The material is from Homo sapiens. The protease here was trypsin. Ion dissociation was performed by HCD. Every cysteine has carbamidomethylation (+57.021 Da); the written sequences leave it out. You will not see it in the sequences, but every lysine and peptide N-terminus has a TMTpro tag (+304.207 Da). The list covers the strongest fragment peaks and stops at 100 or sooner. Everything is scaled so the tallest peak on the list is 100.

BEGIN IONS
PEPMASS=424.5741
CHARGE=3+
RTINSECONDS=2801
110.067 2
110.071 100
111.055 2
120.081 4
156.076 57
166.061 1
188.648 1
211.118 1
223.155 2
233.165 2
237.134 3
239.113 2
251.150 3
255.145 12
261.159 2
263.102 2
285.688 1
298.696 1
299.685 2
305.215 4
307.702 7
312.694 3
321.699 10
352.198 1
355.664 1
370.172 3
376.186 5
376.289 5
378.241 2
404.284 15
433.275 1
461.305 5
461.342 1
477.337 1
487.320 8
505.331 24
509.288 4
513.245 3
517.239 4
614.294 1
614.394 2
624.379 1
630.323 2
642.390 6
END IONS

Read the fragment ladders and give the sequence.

Given a precursor m/z of 424.5741 and a charge of 3+, the neutral mass equals 1270.700 Da.

y fragments, read from the C-terminus, starting with one water and one proton (19.018):
y1 156.076: +137.058 = H
y2 255.145: +99.069 = V
y3 370.172: +115.027 = D
y4 517.239: +147.067 = F
y5 630.323: +113.084 = L/I
Going from the last y ion to the whole peptide (MH+): 641.38 = residues left unassigned

We read the b series from the N-terminus, starting from a proton (1.007):
b1 404.284: +403.277 = V with the terminal +304.21
b2 505.331: +101.047 = T
b3 642.390: +137.059 = H

Peptide match VTHLFDVH; calc. mass 1270.699 Da. The ladders do not distinguish L from I.

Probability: 99%
Identified fragments:
- H immonium, 110.071
- F immonium, 120.081
- y1, 156.076
- internal TH-CO, 211.118
- internal HL-CO, 223.155
- internal LF-CO, 233.165
- y2-H2O, 237.134
- internal TH, 239.113
- internal HL, 251.150
- y2, 255.145
- internal LF, 261.159
- internal FD, 263.102
- cleaved tag, 305.215
- b3-H2O^2, 312.694
- b3^2, 321.699
- internal THL, 352.198
- y3, 370.172
- internal LFD, 376.186
- a1, 376.289
- b4^2, 378.241
- b1, 404.284
- a2, 477.337
- b2-H2O, 487.320
- b2, 505.331
- b6^2, 509.288
- internal HLFD, 513.245
- y4, 517.239
- a3, 614.394
- b3-H2O, 624.379
- y5, 630.323
- b3, 642.390